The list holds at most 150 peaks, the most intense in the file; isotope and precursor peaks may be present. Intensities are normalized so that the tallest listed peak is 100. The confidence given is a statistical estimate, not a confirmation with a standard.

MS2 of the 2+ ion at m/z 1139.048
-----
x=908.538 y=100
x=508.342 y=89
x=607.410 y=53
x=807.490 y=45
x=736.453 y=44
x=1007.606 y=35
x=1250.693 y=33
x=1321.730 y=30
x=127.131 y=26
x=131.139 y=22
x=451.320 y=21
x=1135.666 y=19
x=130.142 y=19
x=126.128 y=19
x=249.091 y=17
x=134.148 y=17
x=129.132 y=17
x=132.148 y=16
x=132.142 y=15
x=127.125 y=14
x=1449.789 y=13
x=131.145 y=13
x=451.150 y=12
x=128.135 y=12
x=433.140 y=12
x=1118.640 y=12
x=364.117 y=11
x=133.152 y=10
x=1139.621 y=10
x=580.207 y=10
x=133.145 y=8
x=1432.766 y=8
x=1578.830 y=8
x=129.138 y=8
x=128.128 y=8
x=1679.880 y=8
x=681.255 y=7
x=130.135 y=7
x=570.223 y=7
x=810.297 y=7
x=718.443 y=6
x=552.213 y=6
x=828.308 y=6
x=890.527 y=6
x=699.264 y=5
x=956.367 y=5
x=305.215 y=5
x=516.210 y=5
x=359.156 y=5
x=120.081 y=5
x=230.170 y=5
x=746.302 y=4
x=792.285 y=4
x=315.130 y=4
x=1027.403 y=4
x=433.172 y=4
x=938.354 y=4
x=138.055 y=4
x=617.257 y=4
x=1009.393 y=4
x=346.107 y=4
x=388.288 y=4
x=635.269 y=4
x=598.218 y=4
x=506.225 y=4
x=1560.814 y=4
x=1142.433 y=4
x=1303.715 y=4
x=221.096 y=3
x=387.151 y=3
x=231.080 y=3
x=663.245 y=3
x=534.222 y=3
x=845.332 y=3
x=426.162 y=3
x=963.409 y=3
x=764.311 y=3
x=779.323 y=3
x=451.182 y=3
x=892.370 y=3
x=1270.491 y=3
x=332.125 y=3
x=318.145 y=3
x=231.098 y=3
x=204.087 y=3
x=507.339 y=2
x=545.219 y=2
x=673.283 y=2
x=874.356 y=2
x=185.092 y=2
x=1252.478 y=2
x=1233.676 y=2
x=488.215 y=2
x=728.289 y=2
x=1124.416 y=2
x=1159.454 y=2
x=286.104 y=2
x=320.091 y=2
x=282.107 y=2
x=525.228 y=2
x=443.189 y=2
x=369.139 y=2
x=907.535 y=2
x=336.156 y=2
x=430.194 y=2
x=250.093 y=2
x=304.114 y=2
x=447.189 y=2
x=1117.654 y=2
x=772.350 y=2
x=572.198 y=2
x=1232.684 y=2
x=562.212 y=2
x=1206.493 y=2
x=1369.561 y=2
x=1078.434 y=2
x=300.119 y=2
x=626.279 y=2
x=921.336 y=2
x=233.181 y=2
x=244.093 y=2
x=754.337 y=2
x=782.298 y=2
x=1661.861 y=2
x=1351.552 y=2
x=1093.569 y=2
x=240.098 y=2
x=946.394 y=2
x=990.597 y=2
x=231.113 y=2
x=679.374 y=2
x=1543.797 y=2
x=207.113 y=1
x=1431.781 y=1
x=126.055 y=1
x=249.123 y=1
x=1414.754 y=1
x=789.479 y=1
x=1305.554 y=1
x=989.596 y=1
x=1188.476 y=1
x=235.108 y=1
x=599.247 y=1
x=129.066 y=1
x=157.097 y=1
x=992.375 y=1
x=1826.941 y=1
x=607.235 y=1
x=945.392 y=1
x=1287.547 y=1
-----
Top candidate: M(ox)TDSFTEQADQVTAEVGK(tmtpro)
Estimated confidence: almost certain
Calculated mass: 2276.0803 Da
Share of listed intensity explained: 88%
Bond coverage: 16 of 17
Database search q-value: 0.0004
From protein: Dihydropteridine reductase (Qdpr, P11348)
Order not fixed by the main ion series: M1-T2
Marked peaks: 451.320 [y1], 508.342 [y2], 607.410 [y3], 736.453 [y4], 807.490 [y5], 908.538 [y6], 1007.606 [y7], 1135.666 [y8], 1250.693 [y9], 1321.730 [y10], 1449.789 [y11], 1578.830 [y12], 1679.880 [y13], 1826.941 [y14], 249.091 [b2], 364.117 [b3], 451.150 [b4], 598.218 [b5], 699.264 [b6], 828.308 [b7], 956.367 [b8], 1027.403 [b9], 1142.433 [b10], 1270.491 [b11], 1369.561 [b12], 718.443 [y4-H2O], 789.479 [y5-H2O], 890.527 [y6-H2O], 989.596 [y7-H2O], 1117.654 [y8-H2O], 1118.640 [y8-NH3], 1232.684 [y9-H2O], 1233.676 [y9-NH3], 1303.715 [y10-H2O], 1431.781 [y11-H2O], 1432.766 [y11-NH3], 1560.814 [y12-H2O], 1661.861 [y13-H2O], 185.092 [b2-CH4SO], 231.080 [b2-H2O], 300.119 [b3-CH4SO], 346.107 [b3-H2O], 387.151 [b4-CH4SO], 433.140 [b4-H2O], 534.222 [b5-CH4SO], 580.207 [b5-H2O], 635.269 [b6-CH4SO], 681.255 [b6-H2O], 764.311 [b7-CH4SO], 810.297 [b7-H2O], 892.370 [b8-CH4SO], 938.354 [b8-H2O], 963.409 [b9-CH4SO], 1009.393 [b9-H2O], 1078.434 [b10-CH4SO], 1124.416 [b10-H2O], 1206.493 [b11-CH4SO], 1252.478 [b11-H2O], 1305.554 [b12-CH4SO], 1351.552 [b12-H2O], 221.096 [a2], 570.223 [a5], 157.097 [int. VG], 207.113 [int. SF-CO], 231.098 [int. TE], 231.113 [int. FT-H2O], 235.108 [int. SF], 244.093 [int. DQ], 249.123 [int. FT], 286.104 [int. TDS-H2O], 304.114 [int. TDS], 315.130 [int. QAD], 318.145 [int. SFT-H2O], 336.156 [int. SFT], 359.156 [int. TEQ], 430.194 [int. TEQA], 443.189 [int. QADQ], 451.182 [int. TDSF], 506.225 [int. FTEQ], 120.081 [imm F], 305.215 [tag ion], 126.128 [reporter ion], 127.125 [reporter ion], 127.131 [reporter ion], 128.128 [reporter ion], 128.135 [reporter ion], 129.132 [reporter ion], 129.138 [reporter ion], 130.135 [reporter ion], 130.142 [reporter ion], 131.139 [reporter ion], 131.145 [reporter ion], 132.142 [reporter ion], 132.148 [reporter ion], 133.145 [reporter ion], 133.152 [reporter ion], 134.148 [reporter ion], 250.093 [b2 M+1], 990.597 [y7-H2O M+1]

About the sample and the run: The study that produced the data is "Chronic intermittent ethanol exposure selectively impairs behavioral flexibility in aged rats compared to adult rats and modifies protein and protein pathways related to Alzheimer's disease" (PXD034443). The sample originates from Rattus norvegicus. Conditions of this sample: material: hippocampus; time: young adult (8 weeks old at start); tmt mix: ethanol gavage and water gavage rats; fraction: 4. The digest was prepared with trypsin. Acquisition was done on Q Exactive HF.